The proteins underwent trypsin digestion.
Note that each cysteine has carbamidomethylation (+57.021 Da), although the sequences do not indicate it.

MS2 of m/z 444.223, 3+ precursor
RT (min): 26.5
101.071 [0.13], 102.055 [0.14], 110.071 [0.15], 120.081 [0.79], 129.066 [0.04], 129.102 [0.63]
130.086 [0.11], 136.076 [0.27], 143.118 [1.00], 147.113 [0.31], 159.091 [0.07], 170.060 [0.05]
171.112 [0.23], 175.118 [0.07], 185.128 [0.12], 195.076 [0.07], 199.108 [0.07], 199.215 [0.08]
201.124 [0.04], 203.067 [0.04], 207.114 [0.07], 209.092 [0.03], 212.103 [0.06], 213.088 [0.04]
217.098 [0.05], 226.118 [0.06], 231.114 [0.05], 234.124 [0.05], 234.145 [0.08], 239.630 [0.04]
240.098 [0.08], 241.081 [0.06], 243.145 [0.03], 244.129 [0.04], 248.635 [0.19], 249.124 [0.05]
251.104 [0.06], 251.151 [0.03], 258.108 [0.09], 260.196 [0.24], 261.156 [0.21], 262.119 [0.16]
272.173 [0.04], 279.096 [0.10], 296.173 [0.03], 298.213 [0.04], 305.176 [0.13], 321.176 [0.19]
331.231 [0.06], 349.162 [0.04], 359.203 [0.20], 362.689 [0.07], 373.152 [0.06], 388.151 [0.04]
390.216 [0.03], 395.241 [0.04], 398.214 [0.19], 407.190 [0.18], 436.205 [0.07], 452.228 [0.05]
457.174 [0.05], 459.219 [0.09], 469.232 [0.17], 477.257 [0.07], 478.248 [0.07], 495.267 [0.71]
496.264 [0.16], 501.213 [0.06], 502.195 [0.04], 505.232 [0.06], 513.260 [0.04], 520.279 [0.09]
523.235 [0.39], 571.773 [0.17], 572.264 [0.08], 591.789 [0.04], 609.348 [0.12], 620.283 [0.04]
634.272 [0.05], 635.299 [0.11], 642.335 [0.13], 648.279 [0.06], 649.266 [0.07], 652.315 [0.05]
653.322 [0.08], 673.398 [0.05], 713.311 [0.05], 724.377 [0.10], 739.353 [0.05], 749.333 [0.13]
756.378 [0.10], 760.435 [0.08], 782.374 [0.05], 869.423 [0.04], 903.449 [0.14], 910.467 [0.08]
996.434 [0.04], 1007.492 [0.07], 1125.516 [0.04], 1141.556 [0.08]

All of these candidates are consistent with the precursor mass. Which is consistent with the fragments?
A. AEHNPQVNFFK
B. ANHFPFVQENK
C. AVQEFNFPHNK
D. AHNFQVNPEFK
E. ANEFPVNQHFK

Option: C; peptide: AVQEFNFPHNK. b and y ions matched in the spectrum: 1 for A, 2 for B, 9 for C, 2 for D and 1 for E.

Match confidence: 99%
Fragment annotation:
- immonium Q, 101.071
- immonium E, 102.055
- immonium H, 110.071
- immonium F, 120.081
- y(1)-H2O+, 129.102
- y(1)-NH3+, 130.086
- a(2)+, 143.118
- y(1)+, 147.113
- b(2)+, 171.112
- y(2)-H2O+, 243.145
- y(2)-NH3+, 244.129
- y(2)+, 261.156
- internal PHN, 349.162
- y(3)+, 398.214
- y(7)++, 452.228
- y(4)-H2O+, 477.257
- y(4)+, 495.267
- y(9)-H2O++, 571.773
- y(9)-NH3++, 572.264
- y(5)+, 642.335
- y(6)-NH3+, 739.353
- y(6)+, 756.378
- y(7)+, 903.449
Probable second peptide in the scan: KYDLDFKNPESDSSK, 4+, precursor 443.96. Ions: y(2)+ 234.145, y(3)+ 321.176, b(3)+ 407.190, y(4)+ 436.205, b(4)+ 520.279, y(5)+ 523.235, b(5)+ 635.299, y(7)+ 749.333, b(6)+ 782.374, b(7)+ 910.467